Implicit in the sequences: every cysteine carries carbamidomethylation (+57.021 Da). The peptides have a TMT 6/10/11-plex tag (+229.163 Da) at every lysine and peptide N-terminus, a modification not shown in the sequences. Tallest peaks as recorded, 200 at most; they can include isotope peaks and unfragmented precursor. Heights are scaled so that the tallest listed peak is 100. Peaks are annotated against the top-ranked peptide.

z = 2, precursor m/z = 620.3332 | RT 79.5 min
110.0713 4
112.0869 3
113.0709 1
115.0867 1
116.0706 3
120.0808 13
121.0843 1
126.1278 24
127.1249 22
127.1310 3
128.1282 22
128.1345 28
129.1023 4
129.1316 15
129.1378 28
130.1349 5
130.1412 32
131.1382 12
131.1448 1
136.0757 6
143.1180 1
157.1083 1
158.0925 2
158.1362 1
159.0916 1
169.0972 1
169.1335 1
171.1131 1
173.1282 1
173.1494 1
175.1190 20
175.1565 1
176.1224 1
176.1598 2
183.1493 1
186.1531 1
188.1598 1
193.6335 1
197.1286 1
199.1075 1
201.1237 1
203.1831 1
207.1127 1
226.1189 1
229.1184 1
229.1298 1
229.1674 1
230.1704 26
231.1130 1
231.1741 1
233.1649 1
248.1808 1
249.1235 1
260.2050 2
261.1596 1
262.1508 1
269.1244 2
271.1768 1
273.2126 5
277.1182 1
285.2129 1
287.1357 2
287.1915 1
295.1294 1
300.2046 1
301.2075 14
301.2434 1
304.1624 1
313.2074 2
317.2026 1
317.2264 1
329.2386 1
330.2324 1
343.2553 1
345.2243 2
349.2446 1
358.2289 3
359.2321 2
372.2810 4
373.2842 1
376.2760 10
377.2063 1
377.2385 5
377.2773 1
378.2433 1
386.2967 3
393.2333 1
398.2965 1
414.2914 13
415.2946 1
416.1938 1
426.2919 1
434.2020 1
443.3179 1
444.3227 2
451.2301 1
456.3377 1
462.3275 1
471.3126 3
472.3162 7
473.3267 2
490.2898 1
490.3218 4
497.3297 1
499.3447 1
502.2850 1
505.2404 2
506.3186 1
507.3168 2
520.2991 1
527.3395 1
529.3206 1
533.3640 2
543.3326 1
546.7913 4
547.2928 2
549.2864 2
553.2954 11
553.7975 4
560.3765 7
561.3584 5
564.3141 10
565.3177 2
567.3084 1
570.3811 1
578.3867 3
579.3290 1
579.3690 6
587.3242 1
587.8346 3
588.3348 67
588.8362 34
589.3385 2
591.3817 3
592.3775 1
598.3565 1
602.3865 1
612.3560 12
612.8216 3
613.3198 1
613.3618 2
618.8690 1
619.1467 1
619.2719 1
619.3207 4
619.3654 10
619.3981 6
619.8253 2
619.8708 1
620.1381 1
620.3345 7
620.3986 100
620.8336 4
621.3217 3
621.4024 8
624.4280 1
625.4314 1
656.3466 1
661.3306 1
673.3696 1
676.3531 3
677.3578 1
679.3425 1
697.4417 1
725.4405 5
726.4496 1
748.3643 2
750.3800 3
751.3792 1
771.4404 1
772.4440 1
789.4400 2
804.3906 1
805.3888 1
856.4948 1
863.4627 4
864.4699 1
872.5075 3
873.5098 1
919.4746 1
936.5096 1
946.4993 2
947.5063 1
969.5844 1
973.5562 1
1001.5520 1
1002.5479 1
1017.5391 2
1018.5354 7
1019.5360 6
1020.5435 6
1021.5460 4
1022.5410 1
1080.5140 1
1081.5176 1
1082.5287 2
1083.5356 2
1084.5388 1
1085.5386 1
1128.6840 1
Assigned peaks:
- 112.0869: imm R-NH3
- 120.0808: imm F
- 121.0843: imm F+i
- 126.1278: tag reporter
- 127.1249: tag reporter
- 127.1310: tag reporter
- 128.1282: tag reporter
- 128.1345: tag reporter
- 129.1316: tag reporter
- 129.1378: tag reporter
- 130.1349: tag reporter
- 130.1412: tag reporter
- 131.1382: tag reporter
- 131.1448: tag reporter
- 157.1083: y1-H2O
- 158.0925: y1-NH3
- 175.1190: y1
- 176.1224: y1+i
- 230.1704: cleaved tag
- 231.1741: cleaved tag+i
- 287.1357: y2-NH3
- 304.1624: y2
- 377.2063: b1
- 426.2919: b2-CH4SO
- 434.2020: y3-NH3
- 451.2301: y3
- 490.2898: b2
- 497.3297: b3-CH4SO
- 564.3141: y4
- 565.3177: y4+i
- 588.3348: p-CH4SO^2
- 588.8362: p-CH4SO^2+i
- 589.3385: p-CH4SO^2+2i
- 612.3560: b4-CH4SO
- 613.3618: b4-CH4SO+i
- 620.3345: p^2
- 620.8336: p^2+i
- 661.3306: y5-H2O
- 676.3531: b4
- 677.3578: b4+i
- 679.3425: y5
- 725.4405: b5-CH4SO
- 726.4496: b5-CH4SO+i
- 750.3800: y6
- 751.3792: y6+i
- 789.4400: b5
- 863.4627: y7
- 864.4699: y7+i
- 872.5075: b6-CH4SO
- 873.5098: b6-CH4SO+i
- 936.5096: b6
- 1001.5520: b7-CH4SO
- 1002.5479: b7-CH4SO+i
Best match: M[+15.9949]LADLFER (confidence 0.99)
Modified residues: oxidation on M1; Formula: C52[13C]4H91N12[15N]O16S; Theoretical neutral mass: 1238.6532 Da; Mass error: -1.1 ppm; Cleavages seen: 7 of 7; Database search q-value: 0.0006; Stretches of unproven order: none

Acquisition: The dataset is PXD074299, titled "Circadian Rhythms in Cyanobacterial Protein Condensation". Sampled organism(s): Synechococcus elongatus PCC 7942 = FACHB-805. Sample conditions: strain: PCC 7942; time: dawn; extract: soluble supernatant fraction. Protease: trypsin. Setup: Orbitrap Fusion Lumos, HCD.